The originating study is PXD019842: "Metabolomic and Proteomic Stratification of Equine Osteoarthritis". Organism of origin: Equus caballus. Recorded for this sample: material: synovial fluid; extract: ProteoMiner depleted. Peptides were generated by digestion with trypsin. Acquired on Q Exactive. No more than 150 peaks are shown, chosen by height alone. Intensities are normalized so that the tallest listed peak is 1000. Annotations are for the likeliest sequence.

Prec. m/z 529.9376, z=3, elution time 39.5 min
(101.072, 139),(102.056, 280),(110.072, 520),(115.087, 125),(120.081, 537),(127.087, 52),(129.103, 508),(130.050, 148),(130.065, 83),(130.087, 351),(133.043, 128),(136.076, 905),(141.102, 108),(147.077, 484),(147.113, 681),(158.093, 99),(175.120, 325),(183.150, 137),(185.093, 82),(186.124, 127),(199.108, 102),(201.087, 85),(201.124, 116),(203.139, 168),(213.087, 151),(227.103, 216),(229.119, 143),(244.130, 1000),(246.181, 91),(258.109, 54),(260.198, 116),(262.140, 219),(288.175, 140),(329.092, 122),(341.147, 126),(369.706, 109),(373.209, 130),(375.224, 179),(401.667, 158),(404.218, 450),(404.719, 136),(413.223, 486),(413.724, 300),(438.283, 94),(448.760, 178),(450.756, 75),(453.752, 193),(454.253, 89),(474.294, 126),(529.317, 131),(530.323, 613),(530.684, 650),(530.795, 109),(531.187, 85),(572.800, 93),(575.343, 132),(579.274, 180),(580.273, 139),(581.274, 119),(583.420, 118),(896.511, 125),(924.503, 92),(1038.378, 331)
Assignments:
* 147.077 = y(1)
* 244.130 = y(2)
* 438.283 = b(4)
* 575.343 = b(5)
* 288.175 = b(5)^2
* 369.706 = b(6)^2
* 413.223 = b(7)^2
* 924.503 = b(8)
* 572.800 = b(10)^2
* 130.050 = y(1)-NH3
* 227.103 = y(2)-NH3
* 404.218 = b(7)-H2O^2
* 453.752 = b(8)-H2O^2
* 896.511 = a(8)
* 201.087 = internal EA
* 258.109 = internal GEA
* 101.072 = imm(Q)
* 102.056 = imm(E)
* 110.072 = imm(H)
* 136.076 = imm(Y)
* 404.719 = b(7)-H2O^2 iso1
* 413.724 = b(7)^2 iso1
* 454.253 = b(8)-H2O^2 iso1
Putative peptide: RPAIHYSVYGEAPQ (prob. 0.99)
Mods: none; Chemical formula: C72H106N20O21; Error: +4.3 ppm; Explained intensity: 44%; Cleavages seen: 8 of 13; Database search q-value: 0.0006; From protein: SMB domain-containing protein (F6VTD3); Residues: 251-264